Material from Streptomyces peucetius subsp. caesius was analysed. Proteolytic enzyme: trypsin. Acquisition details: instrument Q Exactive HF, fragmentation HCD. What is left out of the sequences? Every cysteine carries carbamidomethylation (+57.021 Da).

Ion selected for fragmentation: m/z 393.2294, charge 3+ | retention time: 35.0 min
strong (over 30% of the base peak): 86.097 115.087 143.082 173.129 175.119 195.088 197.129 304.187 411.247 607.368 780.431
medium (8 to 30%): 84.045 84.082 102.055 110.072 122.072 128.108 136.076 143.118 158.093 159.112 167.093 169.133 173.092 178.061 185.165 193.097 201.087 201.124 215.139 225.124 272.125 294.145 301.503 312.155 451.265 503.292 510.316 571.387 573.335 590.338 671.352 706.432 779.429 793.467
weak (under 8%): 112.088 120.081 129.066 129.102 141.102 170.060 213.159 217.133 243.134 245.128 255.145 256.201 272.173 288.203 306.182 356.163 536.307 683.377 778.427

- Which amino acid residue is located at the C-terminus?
  R, arginine.

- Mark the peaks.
  y1 at 175.119; y3 at 411.247; y4 at 510.316; y5 at 607.368; y5^2 at 304.187; y6 at 706.432; y7 at 793.467; b2 at 143.082; b3 at 272.125; y1-NH3 at 158.093; y5-NH3 at 590.338; a2 at 115.087; internal-VP-CO at 169.133; internal-AE-CO at 173.092; internal-LS-CO at 173.129; internal-VP at 197.129; internal-AE at 201.087; internal-LS at 201.124; internal-EL-CO at 215.139; internal-EL-H2O at 225.124; internal-EL at 243.134; imm(E-H2O) at 84.045; imm(L/I) at 86.097; imm(E) at 102.055; imm(H) at 110.072; imm(R-NH3) at 112.088

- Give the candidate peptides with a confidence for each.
  AAELSVPVVHR
Estimated probability: 0.99

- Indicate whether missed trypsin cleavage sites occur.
  Missed sites: 0.

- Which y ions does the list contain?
  y1, y3, y4, y5, y6 and y7.

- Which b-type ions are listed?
  b2 and b3.

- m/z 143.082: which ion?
  The peak at m/z 143.082 is the ion b2, which here means the first 2 residues (AA), charge 1+.